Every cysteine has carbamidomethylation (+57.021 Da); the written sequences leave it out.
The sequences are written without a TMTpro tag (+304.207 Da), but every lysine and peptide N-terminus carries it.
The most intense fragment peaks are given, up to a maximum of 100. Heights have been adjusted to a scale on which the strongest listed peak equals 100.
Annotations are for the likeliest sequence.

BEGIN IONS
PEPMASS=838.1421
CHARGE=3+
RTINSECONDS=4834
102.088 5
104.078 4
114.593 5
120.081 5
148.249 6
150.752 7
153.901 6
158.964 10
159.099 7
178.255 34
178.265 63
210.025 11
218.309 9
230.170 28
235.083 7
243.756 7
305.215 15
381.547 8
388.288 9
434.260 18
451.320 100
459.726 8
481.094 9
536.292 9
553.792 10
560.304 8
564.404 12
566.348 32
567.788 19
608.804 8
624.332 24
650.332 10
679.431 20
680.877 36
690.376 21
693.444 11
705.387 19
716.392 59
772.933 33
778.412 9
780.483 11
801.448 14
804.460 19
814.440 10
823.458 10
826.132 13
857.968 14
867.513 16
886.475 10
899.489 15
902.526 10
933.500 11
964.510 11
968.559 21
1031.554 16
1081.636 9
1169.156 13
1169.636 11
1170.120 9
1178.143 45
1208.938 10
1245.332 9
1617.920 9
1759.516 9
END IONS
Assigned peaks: 451.320: y1 +K | 566.348: y2 +D | 679.431: y3 +L | 780.483: y4 +T | 867.513: y5 +S | 968.559: y6 +T | 1081.636: y7 +L | 434.260: b1 +E | 650.332: b3 +SE | 567.788: b7 2+ | 624.332: b8 2+ +I | 680.877: b9 2+ +L | 716.392: b10 2+ +A | 772.933: b11 2+ +L | 823.458: b12 2+ +T | 1031.554: b16 2+ | 459.726: b5-NH3 2+ | 857.968: b13-H2O 2+ | 305.215: intact tag
Possible identities: {"ESEREQAILALTSTLDK": "confident, 99%"}
Error: +0.1 ppm
Bond coverage: 12 of 16
Taxon: Mus musculus
Neutral mass: 2511.404 Da
Order taken from the database: S2-E3, R4-A7

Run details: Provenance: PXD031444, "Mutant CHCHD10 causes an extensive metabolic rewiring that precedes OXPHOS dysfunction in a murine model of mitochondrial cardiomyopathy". Taxonomy: Mus musculus. Conditions of this sample: material: heart. Proteolysis was carried out with trypsin. Which instrument and fragmentation? Orbitrap Fusion Lumos and HCD.